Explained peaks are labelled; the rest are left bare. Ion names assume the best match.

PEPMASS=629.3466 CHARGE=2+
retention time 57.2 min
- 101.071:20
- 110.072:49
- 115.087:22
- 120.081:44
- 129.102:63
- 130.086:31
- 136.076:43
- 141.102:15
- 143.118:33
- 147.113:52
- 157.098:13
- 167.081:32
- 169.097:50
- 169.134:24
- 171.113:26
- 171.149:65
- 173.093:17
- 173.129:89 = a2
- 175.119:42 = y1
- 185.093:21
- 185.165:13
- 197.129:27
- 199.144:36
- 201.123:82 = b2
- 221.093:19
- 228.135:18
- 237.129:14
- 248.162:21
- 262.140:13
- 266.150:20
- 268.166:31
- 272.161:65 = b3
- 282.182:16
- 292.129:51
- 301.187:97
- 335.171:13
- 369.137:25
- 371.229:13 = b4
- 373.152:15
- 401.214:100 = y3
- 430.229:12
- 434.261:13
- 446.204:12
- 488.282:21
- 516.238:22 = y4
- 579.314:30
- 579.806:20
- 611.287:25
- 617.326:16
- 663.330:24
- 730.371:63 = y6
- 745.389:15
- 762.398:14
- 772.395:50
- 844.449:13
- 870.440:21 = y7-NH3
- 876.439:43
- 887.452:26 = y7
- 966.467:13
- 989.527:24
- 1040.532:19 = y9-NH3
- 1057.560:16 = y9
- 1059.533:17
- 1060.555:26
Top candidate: TVAVR[+0.9840]TLDPER (confidence 90%)
Chemical formula: C53H92N16O19
Calculated monoisotopic mass: 1256.6725 Da
Error: +4.9 ppm
Explained intensity: 28%
Cleavages seen: 7 of 10
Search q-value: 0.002
Organism: Homo sapiens
Order not fixed by the main ion series: T1-V2, T6-L7, P9-E10

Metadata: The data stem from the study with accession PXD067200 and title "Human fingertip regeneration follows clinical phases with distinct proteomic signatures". The biological material was derived from Homo sapiens. Digestion: trypsin. Run on Q Exactive HF.